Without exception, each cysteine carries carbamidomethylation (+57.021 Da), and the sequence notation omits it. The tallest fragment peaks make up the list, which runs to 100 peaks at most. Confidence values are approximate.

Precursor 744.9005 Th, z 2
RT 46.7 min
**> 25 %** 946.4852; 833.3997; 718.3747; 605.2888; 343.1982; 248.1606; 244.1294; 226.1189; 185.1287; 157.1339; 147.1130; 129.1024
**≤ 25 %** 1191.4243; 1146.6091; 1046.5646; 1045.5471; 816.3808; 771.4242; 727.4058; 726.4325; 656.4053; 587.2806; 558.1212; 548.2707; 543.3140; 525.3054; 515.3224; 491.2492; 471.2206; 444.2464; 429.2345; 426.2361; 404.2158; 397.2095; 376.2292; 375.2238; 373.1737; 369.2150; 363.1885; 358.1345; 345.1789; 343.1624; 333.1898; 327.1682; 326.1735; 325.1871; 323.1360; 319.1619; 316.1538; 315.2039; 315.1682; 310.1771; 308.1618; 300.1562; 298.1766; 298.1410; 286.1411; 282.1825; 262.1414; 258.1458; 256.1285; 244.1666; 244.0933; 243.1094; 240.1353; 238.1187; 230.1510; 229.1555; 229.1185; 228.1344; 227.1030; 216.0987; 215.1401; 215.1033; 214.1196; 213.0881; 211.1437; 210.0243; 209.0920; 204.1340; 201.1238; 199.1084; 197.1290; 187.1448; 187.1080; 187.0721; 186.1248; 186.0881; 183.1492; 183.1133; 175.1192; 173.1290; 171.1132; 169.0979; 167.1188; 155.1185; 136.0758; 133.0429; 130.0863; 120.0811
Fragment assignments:
y1+: 147.1130
y2+: 248.1606
y3+: 363.1885
y4+: 491.2492
y5+: 548.2707
y6+: 605.2888
y7+: 718.3747
y8+: 833.3997
y9+: 946.4852
y10+: 1045.5471
y11+: 1146.6091
b2+: 244.1294
b3+: 343.1982
b4+: 444.2464
b5+: 543.3140
b6+: 656.4053
b7+: 771.4242
y1-H2O+: 129.1024
y1-NH3+: 130.0863
y2-H2O+: 230.1510
y3-H2O+: 345.1789
y6-H2O+: 587.2806
y8-NH3+: 816.3808
b2-H2O+: 226.1189
b2-NH3+: 227.1030
b3-H2O+: 325.1871
b3-NH3+: 326.1735
b4-H2O+: 426.2361
b5-H2O+: 525.3054
a3+: 315.2039
a5+: 515.3224
int(IG): 171.1132
int(VT-CO): 173.1290
int(VT-H2O): 183.1133
int(GQ): 186.0881
int(DV-CO): 187.1080
int(VT): 201.1238
int(DV): 215.1033
int(QD-CO): 216.0987
int(IGG): 228.1344
int(ID): 229.1185
int(GGQ): 243.1094
int(QD): 244.0933
int(DIG): 286.1411
int(DIGG): 343.1624
int(GGQD): 358.1345
int(TVID): 429.2345
What it could be: {"KDVTVIDIGGQDTK": 0.98}
Formula: C63H109N17O24
Calculated monoisotopic mass: 1487.7831 Da
Precursor error: +2.2 ppm
Explained intensity: 65%
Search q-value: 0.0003
Protein match: (R)-hydroxyglutaryl-CoA dehydratase activator (hgdC, Q73QQ6)
Organism: Treponema denticola
Measured neutral mass: 1487.786 Da
Order not shown by the fragments: K1-D2

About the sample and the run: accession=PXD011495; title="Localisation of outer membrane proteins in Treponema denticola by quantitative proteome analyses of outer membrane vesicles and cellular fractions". Taxonomy: Treponema denticola ATCC 35405. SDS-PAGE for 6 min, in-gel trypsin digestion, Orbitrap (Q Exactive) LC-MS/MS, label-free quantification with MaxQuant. Sample conditions: strain: ATCC 35405. The digestion used trypsin. Mass spectrometer Q Exactive, fragmentation HCD.